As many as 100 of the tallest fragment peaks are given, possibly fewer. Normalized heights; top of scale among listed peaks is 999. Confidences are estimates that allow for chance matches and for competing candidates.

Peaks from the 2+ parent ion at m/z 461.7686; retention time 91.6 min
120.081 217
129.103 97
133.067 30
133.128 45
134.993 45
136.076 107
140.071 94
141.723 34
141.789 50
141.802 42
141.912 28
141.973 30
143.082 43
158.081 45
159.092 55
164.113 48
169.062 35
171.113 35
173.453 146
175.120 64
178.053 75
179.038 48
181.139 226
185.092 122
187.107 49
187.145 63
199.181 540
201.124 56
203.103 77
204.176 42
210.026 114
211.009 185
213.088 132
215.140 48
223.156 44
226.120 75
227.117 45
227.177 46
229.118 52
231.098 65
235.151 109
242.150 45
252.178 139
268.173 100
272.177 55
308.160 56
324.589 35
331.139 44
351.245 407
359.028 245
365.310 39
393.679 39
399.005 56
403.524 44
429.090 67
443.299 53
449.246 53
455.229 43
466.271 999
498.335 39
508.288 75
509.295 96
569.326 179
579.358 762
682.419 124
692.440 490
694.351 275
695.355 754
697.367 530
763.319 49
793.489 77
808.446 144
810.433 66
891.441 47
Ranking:
#1 ETLIDVAR[Label:13C(6)] | secure, 99%
Formula: C33[13C]6H69N11O14
Theoretical neutral mass: 921.5227 Da
Precursor mass error: -0.0 ppm
Backbone bonds with an ion: 7 of 7
From protein: T-complex protein 1 subunit zeta (CCT6A, P40227)
Protein's organism: Homo sapiens
Measured neutral mass: 921.523 Da
Ion assignments:
ion	m/z
y1-NH3	164.11
y1	181.14
a2	203.10
b2-H2O	213.09
b2	231.10
y2-NH3	235.15
y2	252.18
y3	351.25
y4-NH3	449.25
y4	466.27
y5	579.36
y6	692.44
y7	793.49

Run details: Species sampled: Homo sapiens. Sample details: strain: HEK293T; material: cells; extract: FLAG pull-down of PP7-tagged RNA. Digestion enzyme: trypsin. These are HCD spectra acquired on Orbitrap Fusion.